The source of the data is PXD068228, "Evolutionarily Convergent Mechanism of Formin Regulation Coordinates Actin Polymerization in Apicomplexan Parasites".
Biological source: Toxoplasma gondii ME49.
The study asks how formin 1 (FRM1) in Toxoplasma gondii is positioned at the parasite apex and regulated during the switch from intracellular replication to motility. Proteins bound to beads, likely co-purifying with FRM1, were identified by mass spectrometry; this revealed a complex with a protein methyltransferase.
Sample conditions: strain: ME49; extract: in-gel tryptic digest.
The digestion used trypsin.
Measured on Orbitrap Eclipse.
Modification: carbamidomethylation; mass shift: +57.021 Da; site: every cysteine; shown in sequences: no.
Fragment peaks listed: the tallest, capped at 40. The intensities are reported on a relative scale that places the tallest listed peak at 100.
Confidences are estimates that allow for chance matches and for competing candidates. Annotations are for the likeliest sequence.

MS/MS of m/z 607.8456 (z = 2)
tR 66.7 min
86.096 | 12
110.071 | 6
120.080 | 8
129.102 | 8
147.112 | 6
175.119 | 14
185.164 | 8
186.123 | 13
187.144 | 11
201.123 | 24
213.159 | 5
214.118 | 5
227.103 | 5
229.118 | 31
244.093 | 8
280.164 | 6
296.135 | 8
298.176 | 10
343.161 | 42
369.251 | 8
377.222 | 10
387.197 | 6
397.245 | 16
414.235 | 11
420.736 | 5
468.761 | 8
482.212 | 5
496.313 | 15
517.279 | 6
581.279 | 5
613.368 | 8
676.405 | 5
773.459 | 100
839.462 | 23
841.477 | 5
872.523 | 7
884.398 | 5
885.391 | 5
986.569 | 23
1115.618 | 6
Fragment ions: 86.096 immonium L/I, 129.102 y1-H2O, 147.112 y1, 185.164 int LV-CO, 186.123 int NV-CO, 201.123 a2, 213.159 int LV, 214.118 int NV, 229.118 b2, 244.093 int EN, 280.164 int PSL-H2O, 298.176 int PSL, 343.161 b3, 377.222 y3, 397.245 int VPSL, 496.313 int PSLVV, 676.405 y6, 773.459 y7, 872.523 y8, 986.569 y9, 1115.618 y10
Leading candidate: VENVPSLVVMK, probability 99%
Mods: none | Monoisotopic mass: 1213.6740 Da | Intensity explained: 70% | Cleavages seen: 7 of 10 | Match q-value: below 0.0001 | Protein: Thioredoxin domain-containing protein (TGME49_201800, A0A125YM53) | Protein positions: 187-197 | Organism: Toxoplasma gondii
Likely also present: ASHWVSDTPPELLPDR (3+), giving 175.119 y1, 296.135 b3, 387.197 y3, 482.212 b4, 581.279 b5, 613.368 y5, 839.462 y7